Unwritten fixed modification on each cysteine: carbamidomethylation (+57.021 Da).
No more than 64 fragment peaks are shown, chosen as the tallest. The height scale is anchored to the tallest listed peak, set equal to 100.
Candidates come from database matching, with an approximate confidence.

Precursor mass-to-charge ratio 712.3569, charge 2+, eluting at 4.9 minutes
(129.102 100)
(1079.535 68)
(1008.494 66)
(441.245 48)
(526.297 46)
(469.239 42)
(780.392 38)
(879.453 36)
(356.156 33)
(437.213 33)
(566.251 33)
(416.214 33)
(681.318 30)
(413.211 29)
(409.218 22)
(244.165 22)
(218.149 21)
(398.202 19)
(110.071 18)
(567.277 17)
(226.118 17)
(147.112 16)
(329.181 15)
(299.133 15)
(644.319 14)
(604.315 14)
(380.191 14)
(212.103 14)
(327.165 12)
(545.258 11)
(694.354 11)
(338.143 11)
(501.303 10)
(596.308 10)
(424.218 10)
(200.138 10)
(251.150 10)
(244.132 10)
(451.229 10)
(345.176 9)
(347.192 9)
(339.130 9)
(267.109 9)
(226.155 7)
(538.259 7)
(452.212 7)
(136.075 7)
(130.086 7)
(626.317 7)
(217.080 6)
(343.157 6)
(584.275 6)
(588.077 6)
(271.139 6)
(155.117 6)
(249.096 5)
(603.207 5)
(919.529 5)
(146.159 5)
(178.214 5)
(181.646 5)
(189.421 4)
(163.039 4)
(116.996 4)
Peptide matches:
#1 TDKAEVVNGYEAK [0.99]
PTMs: none; Error: +0.1 ppm; Explained intensity: 50%; Residues the ladder does not order: T1-D2, G9-Y10
Peaks accounted for:
y1-H2O 129.102
y1-NH3 130.086
imm(Y) 136.075
y1 147.112
y2-H2O 200.138
b2 217.080
y2 218.149
internal VNG 271.139
b3-H2O 327.165
y3-H2O 329.181
b3 345.176
y3 347.192
b4-H2O 398.202
b4 416.214
b5 545.258
y5 567.277
y11 2+ 604.315
b6-H2O 626.317
b6 644.319
y6 681.318
y7 780.392
y8 879.453
y9 1008.494
y10 1079.535

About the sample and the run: Protease: trypsin. Measured on Orbitrap Fusion Lumos.